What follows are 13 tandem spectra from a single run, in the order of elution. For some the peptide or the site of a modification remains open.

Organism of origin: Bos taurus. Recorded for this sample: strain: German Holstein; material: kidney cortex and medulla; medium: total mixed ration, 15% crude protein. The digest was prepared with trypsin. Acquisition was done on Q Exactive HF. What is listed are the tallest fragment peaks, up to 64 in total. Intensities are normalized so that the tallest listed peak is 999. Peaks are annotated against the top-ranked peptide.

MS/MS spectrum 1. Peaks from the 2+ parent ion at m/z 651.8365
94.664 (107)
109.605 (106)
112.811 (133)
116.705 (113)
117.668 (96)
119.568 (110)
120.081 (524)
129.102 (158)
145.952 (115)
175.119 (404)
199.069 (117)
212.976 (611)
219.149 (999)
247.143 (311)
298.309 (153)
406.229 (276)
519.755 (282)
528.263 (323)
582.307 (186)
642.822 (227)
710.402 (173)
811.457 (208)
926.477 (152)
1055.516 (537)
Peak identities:
175.119  y1
582.307  y5
710.402  y6
811.457  y7
406.229  y7^2+
926.477  y8
1055.516  y9
528.263  y9^2+
247.143  b2
519.755  y9-NH3^2+
219.149  a2
642.822  precursor-NH3^2+
120.081  F immonium
Ranked matches:
1. FVEDTKNGVHR at M+1: very strong, 99%
Modifications: none | Formula: C56H88N18O18 | Intensity explained: 72% | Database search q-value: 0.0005

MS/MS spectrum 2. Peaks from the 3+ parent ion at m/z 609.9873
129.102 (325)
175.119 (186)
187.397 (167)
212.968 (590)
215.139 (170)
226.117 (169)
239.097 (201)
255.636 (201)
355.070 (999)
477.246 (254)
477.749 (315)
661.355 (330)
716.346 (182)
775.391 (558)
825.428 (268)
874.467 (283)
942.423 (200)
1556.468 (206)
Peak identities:
661.355  y7
775.391  y8
874.467  y9
825.428  b7
477.246  b8^2+
129.102  y1-H2O
477.749  b8^2+ M+1
Ranked matches:
1. KAHLM[Oxidation]EVQVNGGTVAEK at M+1: strong, 90%
Modifications: oxidation on M5 | Formula: C77H131N23O26S | Intensity explained: 42% | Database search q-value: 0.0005

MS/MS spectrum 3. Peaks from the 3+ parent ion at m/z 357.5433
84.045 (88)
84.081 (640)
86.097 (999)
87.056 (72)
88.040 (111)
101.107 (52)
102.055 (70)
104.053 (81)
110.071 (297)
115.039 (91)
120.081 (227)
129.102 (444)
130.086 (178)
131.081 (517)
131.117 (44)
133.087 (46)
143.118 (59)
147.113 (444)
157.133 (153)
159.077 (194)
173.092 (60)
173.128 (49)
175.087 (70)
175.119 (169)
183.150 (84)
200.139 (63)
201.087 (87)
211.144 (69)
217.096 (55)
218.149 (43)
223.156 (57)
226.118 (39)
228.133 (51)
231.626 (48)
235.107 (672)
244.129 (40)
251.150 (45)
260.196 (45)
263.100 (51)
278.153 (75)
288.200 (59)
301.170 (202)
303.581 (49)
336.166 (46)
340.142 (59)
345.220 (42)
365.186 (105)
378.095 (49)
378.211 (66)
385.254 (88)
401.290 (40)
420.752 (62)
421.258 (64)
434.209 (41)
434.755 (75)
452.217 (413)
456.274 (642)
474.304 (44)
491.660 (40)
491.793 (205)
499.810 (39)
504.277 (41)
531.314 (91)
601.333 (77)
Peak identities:
175.119  y1
288.200  y2
385.254  y3
420.752  y7^2+
456.274  y8^2+
491.793  y9^2+
159.077  b2
131.081  a2
84.045  E-H2O immonium
86.097  L/I immonium
102.055  E immonium
Ranked matches:
1. SAAEGLRPLR at M+1: very strong, 99%
Modifications: none | Formula: C45H80N16O14 | Intensity explained: 33% | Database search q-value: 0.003

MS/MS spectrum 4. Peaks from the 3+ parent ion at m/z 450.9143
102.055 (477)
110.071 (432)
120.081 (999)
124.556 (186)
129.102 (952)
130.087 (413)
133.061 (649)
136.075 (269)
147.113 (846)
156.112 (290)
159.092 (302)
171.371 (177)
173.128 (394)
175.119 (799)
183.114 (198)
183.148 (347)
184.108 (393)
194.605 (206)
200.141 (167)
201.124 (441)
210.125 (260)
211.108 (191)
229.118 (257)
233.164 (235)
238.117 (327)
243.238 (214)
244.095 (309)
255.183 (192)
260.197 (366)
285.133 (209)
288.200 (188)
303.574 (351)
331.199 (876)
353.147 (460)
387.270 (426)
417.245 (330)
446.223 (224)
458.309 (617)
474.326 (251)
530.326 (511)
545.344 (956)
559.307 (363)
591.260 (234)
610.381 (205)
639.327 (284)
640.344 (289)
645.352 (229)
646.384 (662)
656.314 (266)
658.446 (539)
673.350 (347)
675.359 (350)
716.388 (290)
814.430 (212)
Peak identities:
175.119  y1
288.200  y2
387.270  y3
458.309  y4
545.344  y5
646.384  y6
591.260  b4
640.344  b5-CH4SO
102.055  E immonium
159.092  W immonium
Ranked matches:
1. KM[Oxidation]EWLTSAVLR at M+1: moderate, 75%
2. KMEW[Oxidation]LTSAVLR at M+1: very weak, 25%

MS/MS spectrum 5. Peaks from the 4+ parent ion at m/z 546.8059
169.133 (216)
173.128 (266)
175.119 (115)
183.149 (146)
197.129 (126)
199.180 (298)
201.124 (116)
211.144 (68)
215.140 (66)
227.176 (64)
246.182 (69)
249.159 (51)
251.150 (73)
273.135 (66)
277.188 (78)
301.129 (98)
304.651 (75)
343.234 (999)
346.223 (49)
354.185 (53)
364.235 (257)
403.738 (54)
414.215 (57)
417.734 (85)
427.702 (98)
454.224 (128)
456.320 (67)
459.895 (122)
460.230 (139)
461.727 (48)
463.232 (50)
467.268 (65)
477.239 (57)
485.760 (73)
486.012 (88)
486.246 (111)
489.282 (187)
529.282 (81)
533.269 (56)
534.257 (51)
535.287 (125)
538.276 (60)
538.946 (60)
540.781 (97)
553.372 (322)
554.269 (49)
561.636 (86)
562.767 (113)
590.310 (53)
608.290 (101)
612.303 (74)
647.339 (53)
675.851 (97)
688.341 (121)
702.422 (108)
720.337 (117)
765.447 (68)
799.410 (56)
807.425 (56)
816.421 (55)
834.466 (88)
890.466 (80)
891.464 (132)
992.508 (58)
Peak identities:
246.182  y2
343.234  y3
456.320  y4
553.372  y5
277.188  y5^2+
227.176  b2
364.235  b3
834.466  b7
417.734  b7^2+
467.268  b8^2+
540.781  b9^2+
590.310  b10^2+
647.339  b11^2+
675.851  b12^2+
816.421  b15^2+
346.223  b3-H2O
807.425  b15-H2O^2+
199.180  a2
414.215  internal-LHY
Ranked matches:
1. LLHYLGHVM[Oxidation]VNGPTT[Dehydrated]PIPVK: weak, 45%
2. LLHYLGHVM[Oxidation]VNGPT[Dehydrated]TPIPVK: weak, 45%

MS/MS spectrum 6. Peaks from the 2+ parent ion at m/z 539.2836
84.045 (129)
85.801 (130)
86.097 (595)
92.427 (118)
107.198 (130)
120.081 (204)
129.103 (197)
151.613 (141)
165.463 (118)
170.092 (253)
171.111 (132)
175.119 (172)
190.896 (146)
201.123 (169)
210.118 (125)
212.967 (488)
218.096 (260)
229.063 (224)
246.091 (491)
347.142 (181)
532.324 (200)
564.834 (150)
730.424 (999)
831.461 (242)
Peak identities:
175.119  y1
532.324  y4
730.424  y6
246.091  b2
347.142  b3
229.063  b2-NH3
218.096  a2
86.097  L/I immonium
120.081  F immonium
Ranked matches:
1. NMTPTPFLR at M+1: very strong, 98%
Modifications: none | Formula: C48H77N13O13S | Intensity explained: 55% | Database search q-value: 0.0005

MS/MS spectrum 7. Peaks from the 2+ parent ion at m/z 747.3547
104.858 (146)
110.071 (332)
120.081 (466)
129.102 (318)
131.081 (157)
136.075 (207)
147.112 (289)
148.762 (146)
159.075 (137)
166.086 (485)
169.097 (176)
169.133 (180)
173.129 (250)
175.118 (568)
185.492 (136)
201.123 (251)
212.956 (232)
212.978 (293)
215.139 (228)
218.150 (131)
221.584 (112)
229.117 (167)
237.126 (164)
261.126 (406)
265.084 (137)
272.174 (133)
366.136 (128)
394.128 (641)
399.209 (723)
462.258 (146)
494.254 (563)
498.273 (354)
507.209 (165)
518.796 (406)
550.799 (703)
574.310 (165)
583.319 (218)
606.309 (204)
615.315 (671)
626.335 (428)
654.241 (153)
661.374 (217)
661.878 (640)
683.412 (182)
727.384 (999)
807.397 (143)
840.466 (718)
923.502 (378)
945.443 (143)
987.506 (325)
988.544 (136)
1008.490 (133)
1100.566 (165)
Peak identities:
175.118  y1
399.209  y3
498.273  y4
626.335  y5
727.384  y6
840.466  y7
987.506  y8
494.254  y8^2+
1100.566  y9
550.799  y9^2+
615.315  y10^2+
265.084  b2
394.128  b3
507.209  b4
654.241  b5
923.502  y8-CH4SO
462.258  y8-CH4SO^2+
518.796  y9-CH4SO^2+
583.319  y10-CH4SO^2+
606.309  y10-H2O^2+
366.136  a3
215.139  internal-LT
261.126  internal-LM[Oxidation]
110.071  H immonium
Ranked matches:
1. C[Trioxidation]LELM[Oxidation]LTQVSHR: strong, 85%
Modifications: trioxidation on C1 and oxidation on M5 | Formula: C60H104N18O22S2 | Intensity explained: 61% | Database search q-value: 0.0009

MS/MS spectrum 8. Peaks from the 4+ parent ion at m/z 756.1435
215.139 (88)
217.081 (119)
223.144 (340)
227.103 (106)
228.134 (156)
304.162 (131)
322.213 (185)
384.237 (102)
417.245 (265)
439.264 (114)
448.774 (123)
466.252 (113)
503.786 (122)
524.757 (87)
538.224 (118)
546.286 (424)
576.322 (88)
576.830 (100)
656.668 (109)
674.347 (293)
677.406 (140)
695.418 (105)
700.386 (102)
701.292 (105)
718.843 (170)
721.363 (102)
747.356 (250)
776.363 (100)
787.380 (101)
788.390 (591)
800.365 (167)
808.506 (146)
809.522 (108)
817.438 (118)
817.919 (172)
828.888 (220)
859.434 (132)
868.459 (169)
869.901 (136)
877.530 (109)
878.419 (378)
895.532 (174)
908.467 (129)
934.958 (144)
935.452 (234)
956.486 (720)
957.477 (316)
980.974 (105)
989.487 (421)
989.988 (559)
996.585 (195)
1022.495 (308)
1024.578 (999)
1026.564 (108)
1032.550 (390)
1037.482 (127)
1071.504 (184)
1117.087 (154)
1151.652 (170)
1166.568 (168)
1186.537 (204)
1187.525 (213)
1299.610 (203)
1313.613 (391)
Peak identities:
304.162  y2
417.245  y3
546.286  y4
674.347  y5
788.390  y6
859.434  y7
956.486  y8
1071.504  y9
1186.537  y10
1299.610  y11
718.843  y12^2+
747.356  y13^2+
828.888  y14^2+
878.419  y15^2+
934.958  y16^2+
228.134  b2
384.237  b3
695.418  b6
808.506  b7
895.532  b8
1024.578  b9
576.830  b10^2+
1117.087  b20^2+
869.901  y15-NH3^2+
989.988  y17-H2O^2+
677.406  b6-H2O
877.530  b8-H2O
439.264  b8-H2O^2+
503.786  b9-H2O^2+
996.585  a9
215.139  internal-LT
217.081  internal-SE
935.452  y16^2+ M+1
Ranked matches:
1. LNRPLTLSEKIVYGHLDDPANQEIER at M+1: strong, 90%
Modifications: none | Formula: C132H214N38O43 | Intensity explained: 60% | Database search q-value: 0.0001

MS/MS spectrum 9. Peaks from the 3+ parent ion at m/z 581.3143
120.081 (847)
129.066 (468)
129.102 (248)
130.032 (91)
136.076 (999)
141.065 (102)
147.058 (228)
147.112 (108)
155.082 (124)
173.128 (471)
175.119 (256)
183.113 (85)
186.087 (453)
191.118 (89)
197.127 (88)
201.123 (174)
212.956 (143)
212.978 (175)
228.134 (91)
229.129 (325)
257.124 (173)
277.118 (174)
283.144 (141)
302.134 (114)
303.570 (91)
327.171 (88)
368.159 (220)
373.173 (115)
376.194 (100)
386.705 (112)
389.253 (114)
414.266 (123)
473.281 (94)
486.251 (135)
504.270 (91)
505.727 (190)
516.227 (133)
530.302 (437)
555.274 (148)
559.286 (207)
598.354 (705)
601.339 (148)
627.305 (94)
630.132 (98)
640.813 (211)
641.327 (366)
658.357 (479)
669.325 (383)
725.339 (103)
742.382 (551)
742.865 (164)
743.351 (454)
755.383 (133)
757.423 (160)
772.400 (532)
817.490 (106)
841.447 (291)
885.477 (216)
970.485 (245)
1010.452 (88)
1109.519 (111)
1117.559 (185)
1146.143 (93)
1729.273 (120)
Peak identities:
147.112  y1
414.266  y4
598.354  y6
772.400  y7
386.705  y7^2+
885.477  y8
201.123  b2
516.227  b5
743.351  b7
129.102  y1-H2O
183.113  b2-H2O
725.339  b7-H2O
173.128  a2
Ranked matches:
1. TVEDALNILC[Propionamide]PSGPIK at M+1: very strong, 99%
Modifications: propionamide on C10 | Formula: C76H129N19O25S | Intensity explained: 24% | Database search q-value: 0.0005

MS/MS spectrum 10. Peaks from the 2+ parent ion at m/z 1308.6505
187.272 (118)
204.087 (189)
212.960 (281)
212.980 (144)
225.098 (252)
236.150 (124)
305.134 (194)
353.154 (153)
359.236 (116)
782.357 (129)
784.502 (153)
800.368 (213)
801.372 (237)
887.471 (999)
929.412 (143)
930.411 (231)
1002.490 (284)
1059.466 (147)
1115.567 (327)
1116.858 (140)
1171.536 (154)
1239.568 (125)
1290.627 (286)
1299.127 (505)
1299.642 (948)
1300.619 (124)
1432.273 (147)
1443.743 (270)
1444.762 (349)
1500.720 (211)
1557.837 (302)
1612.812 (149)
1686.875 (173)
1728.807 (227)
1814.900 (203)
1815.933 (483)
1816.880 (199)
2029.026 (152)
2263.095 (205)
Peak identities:
359.236  y3
887.471  y9
1002.490  y10
1115.567  y11
1443.743  y14
1814.900  y17
225.098  b2
353.154  b3
800.368  b7
929.412  b8
1171.536  b10
1612.812  b14
782.357  b7-H2O
1299.127  precursor-NH3^2+
801.372  b7 M+1
930.411  b8 M+1
Ranked matches:
1. HSQSFNVEELTNILDGGAQNTALR at M+2: strong, 90%
Modifications: none | Formula: C110H176N34O40 | Intensity explained: 45% | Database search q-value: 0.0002

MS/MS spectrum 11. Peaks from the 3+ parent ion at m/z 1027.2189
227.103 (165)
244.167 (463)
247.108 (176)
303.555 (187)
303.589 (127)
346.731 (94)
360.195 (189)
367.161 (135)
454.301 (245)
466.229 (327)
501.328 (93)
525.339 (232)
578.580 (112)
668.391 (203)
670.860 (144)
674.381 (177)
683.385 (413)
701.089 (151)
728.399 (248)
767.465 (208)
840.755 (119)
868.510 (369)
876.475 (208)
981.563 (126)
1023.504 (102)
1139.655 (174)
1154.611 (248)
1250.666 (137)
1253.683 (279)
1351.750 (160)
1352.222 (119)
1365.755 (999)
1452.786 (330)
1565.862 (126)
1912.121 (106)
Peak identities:
244.167  y2
454.301  y4
525.339  y5
668.391  y6
767.465  y7
868.510  y8
1139.655  y11
1365.755  y13
683.385  y13^2+
1452.786  y14
1565.862  y15
1351.750  y27^2+
728.399  b7
1154.611  b11
1253.683  b12
674.381  y13-H2O^2+
247.108  b2-H2O
360.195  b3-H2O
1023.504  b10-H2O
227.103  internal-PE
466.229  internal-PPGVD
Ranked matches:
1. YTLPPGVDPTLVSSSLSPEGTLTVE[Methyl]APLPK: weak, 40%

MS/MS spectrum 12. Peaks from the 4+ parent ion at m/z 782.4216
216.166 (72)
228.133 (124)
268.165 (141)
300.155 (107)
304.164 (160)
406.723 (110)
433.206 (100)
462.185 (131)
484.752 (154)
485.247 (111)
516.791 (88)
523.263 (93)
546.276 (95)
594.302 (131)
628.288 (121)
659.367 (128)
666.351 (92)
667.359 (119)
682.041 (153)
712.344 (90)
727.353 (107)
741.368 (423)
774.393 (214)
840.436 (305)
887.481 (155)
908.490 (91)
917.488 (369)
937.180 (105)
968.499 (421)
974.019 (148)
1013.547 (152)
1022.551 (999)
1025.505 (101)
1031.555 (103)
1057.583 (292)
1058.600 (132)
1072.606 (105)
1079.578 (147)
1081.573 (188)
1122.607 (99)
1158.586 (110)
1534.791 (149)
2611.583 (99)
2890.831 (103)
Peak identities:
304.164  y2
433.206  y3
659.367  y5
774.393  y6
887.481  y7
1057.583  y9
1534.791  y13
917.488  y16^2+
974.019  y17^2+
1022.551  y18^2+
682.041  y18^3+
523.263  b5
594.302  b6
741.368  b7
840.436  b8
968.499  b9
484.752  b9^2+
1081.573  b10
908.490  y16-H2O^2+
1013.547  y18-H2O^2+
666.351  b13-NH3^2+
228.133  internal-VQ
268.165  internal-PIG
300.155  internal-GLE
Ranked matches:
1. LSHNAAFVQLPIGLESDFKGIIDLIEER at M+2: very strong, 99%
Modifications: none | Formula: C142H226N36O43 | Intensity explained: 71% | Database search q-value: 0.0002

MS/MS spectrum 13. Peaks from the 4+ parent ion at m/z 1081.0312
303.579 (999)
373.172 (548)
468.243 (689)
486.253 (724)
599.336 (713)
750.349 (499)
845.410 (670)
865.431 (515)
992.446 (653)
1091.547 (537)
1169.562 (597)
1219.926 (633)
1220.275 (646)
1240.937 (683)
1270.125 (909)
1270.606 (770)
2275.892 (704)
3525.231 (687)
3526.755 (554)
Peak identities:
845.410  y7
992.446  y17^2+
1169.562  y20^2+
1240.937  y34^3+
486.253  b5
599.336  b6
468.243  b5-H2O
373.172  internal-LSGD
Ranked matches:
1. LLSGDIPGPLQGSGQDM[Oxidation]VSILQLVQNLMHGDEDEQPQSTR at M+2: weak, 45%
2. LLSGDIP[Oxidation]GPLQGSGQDMVSILQLVQNLMHGDEDEQPQSTR at M+2: very weak, 10%